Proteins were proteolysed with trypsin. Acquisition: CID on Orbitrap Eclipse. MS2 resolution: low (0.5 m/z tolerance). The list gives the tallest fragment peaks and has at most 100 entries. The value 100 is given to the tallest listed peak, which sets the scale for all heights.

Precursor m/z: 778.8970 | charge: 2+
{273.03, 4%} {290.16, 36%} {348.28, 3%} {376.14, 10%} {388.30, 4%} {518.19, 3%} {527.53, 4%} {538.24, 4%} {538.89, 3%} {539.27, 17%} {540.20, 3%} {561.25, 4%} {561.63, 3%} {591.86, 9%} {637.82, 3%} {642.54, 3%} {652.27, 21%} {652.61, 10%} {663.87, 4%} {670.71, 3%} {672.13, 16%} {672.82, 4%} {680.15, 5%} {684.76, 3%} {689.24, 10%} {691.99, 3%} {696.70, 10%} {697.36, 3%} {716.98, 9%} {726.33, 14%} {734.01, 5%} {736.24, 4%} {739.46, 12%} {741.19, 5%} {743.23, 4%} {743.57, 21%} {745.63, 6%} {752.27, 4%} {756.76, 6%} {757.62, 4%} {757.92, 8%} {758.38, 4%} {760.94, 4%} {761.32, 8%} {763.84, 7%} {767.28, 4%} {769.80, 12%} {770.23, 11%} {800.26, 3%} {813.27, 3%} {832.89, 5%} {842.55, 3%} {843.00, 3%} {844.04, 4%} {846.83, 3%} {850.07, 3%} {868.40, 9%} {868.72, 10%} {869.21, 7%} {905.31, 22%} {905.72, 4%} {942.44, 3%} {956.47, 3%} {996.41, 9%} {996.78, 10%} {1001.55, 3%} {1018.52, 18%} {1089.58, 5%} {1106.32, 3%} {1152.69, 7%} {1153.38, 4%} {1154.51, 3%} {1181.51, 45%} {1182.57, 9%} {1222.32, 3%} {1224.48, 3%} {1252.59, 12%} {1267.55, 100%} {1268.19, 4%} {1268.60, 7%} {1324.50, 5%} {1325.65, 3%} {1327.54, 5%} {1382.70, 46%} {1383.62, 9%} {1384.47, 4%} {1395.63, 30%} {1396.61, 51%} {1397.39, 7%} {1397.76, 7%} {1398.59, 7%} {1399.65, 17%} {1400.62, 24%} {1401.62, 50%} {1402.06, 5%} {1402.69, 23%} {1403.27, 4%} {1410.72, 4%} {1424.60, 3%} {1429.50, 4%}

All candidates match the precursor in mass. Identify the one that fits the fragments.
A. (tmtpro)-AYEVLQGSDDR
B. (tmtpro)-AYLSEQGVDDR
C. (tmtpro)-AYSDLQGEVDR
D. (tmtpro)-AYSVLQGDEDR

Candidate B: (tmtpro)-AYLSEQGVDDR.

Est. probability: 0.99
What each peak is: {"y2": 290.16, "a1": 348.28, "b1": 376.14, "b2": 539.27, "b2 isotope": 540.20, "y5": 561.25, "b3": 652.27, "y6": 689.24, "b4": 739.46, "prec-H2O++": 769.80, "y7-H2O": 800.26, "b5": 868.40, "y8": 905.31, "b6": 996.41, "y9": 1018.52, "b8": 1152.69, "y10": 1181.51, "y10 isotope": 1182.57, "b9": 1267.55, "b10": 1382.70, "b10 isotope": 1383.62}